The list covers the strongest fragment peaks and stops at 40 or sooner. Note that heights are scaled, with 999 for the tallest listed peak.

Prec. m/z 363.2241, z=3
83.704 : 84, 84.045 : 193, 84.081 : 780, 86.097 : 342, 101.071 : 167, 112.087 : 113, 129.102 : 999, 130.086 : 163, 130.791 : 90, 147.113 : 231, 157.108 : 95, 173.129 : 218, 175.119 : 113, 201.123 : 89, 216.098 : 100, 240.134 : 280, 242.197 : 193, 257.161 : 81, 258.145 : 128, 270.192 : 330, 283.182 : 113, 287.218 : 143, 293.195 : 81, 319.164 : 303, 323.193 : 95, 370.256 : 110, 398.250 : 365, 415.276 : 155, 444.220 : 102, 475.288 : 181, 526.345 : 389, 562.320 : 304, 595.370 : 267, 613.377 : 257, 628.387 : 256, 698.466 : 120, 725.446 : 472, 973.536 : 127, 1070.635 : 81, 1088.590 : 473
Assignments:
147.113,y1 +K
475.288,y4 +ISQ
562.320,y5 +S
270.192,b2 +RI
398.250,b3 +Q
526.345,b4 +K
613.377,b5 +S
129.102,y1-H2O
130.086,y1-NH3
257.161,y2-H2O
258.145,y2-NH3
595.370,b5-H2O
242.197,a2
370.256,a3
84.045,immonium Q-NH3
84.081,immonium K-NH3
86.097,immonium L/I
101.071,immonium Q
112.087,immonium R-NH3
Interpretation: RIQKSISQK - 99%
Formula: C46H86N16O14 | Intensity explained: 61% | Bond coverage: 5 of 8 | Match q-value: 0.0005 | Source protein: Histone deacetylase complex subunit SAP30 (SAP30, O75446) | Species: Homo sapiens

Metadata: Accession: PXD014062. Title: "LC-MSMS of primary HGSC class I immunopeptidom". Sample species: Homo sapiens. The sample: material: ovarian tumor tissue; clinical group: high-grade serous ovarian carcinoma; extract: MHC class I immunoprecipitated peptides (W6/32). There was no protease digestion in this experiment. Measured on Q Exactive HF.